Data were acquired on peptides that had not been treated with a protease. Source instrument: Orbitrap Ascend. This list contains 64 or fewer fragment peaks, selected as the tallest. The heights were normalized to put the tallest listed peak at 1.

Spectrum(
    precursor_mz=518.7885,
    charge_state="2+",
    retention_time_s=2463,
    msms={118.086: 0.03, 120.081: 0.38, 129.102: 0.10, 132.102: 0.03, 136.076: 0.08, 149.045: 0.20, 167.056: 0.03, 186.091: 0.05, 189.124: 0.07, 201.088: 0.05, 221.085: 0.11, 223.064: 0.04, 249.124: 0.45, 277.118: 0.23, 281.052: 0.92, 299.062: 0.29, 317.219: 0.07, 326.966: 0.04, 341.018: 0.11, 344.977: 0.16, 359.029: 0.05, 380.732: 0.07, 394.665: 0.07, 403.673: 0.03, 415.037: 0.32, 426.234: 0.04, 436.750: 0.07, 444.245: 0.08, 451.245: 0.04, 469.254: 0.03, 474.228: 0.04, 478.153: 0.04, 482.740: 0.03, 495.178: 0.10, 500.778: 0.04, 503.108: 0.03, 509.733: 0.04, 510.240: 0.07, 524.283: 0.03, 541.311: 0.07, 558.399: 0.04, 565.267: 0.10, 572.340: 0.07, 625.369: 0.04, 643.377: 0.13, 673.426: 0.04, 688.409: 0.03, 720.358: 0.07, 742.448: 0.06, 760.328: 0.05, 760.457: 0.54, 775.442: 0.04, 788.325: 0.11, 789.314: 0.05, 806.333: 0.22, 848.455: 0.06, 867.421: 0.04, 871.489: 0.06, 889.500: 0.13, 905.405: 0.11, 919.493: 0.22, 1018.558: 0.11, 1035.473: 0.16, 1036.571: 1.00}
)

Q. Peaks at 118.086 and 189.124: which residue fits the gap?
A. A residue mass of 71.037, that of alanine (A), matches the observed gap of 71.038.

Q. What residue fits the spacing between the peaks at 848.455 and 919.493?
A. Measured gap 71.038 versus residue mass 71.037: a match to alanine (A).

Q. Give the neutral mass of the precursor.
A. Subtract 1.00728 from the m/z and multiply the result by 2: 1035.562 Da.

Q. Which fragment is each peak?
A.
118.086: y1
120.081: imm(F)
189.124: y2
249.124: a2
277.118: b2
317.219: y3
380.732: y7²⁺
444.245: internal SDKL
451.245: b8-H2O²⁺
558.399: y5
673.426: y6
720.358: b6
742.448: y7-H2O
760.457: y7
848.455: b7
871.489: y8-H2O
889.500: y8
919.493: b8
1036.571: prec

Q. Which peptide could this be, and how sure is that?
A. FESDKLKAV
Confidence: 0.99
Other possibilities: n/a